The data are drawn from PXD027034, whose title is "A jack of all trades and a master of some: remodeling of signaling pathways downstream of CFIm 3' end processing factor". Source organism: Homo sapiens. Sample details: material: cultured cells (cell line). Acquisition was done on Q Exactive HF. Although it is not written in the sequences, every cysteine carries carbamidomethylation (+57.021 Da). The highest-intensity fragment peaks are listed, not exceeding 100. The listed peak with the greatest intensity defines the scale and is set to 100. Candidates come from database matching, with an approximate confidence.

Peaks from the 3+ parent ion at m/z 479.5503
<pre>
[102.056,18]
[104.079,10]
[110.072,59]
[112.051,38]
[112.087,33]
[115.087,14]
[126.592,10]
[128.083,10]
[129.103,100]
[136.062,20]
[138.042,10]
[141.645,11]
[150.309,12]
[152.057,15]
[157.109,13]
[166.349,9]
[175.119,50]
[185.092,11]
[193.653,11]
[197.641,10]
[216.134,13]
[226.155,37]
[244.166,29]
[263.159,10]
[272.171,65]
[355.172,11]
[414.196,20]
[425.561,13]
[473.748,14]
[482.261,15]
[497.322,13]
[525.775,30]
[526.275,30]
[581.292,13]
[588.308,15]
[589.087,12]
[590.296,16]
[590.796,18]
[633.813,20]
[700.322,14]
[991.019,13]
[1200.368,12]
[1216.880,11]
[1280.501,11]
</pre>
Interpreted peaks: none made
Sequence: not identified
Precursor neutral mass: 1435.629 Da